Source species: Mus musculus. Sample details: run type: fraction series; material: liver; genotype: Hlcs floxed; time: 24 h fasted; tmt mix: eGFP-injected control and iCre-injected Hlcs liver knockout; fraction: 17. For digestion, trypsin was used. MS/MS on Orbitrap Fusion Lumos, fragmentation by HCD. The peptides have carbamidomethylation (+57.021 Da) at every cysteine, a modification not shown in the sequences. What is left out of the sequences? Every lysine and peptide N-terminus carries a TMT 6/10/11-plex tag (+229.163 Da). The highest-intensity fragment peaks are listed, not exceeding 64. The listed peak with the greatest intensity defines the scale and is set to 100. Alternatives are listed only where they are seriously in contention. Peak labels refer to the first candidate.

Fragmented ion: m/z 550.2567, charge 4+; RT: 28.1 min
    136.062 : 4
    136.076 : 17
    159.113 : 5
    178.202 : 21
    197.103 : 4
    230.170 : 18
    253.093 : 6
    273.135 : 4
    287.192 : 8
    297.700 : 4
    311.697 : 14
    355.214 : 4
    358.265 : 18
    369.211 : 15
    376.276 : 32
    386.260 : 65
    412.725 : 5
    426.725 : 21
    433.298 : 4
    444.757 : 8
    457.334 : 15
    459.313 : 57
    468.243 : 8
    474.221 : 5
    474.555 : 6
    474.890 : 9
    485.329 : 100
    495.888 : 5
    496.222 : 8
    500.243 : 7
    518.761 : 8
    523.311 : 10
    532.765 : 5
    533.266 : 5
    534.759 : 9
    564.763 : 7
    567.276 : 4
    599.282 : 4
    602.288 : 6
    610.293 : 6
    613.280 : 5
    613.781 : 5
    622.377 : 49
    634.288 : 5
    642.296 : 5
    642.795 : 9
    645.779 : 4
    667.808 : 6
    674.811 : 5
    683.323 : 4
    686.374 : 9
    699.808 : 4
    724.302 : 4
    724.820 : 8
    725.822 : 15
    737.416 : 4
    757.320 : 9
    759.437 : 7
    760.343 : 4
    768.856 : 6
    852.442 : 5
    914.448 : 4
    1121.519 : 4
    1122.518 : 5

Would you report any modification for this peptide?
Yes, this peptide carries oxidation on M7 and oxidation on M13.

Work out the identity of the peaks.
136.076	imm. Y
230.170	intact tag
253.093	int. HD
287.192	b1
311.697	b4++
358.265	a2
369.211	b5++
376.276	y1
386.260	b2
426.725	b6++
457.334	a3
459.313	y2-CH4SO
485.329	b3
500.243	b7++
523.311	y2
564.763	b8++
622.377	y3-CH4SO
686.374	y3
737.416	b5
759.437	y4-CH4SO
852.442	b6

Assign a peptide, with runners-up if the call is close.
GVVHDDM[+15.9949]ECSHYM[+15.9949]K (99%)

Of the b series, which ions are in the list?
b1, b2, b3, b4, b5, b6, b7 and b8.

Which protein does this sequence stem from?
Methionine aminopeptidase 2 (Metap2, O08663), residues 372 to 385.

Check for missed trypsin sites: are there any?
None were missed.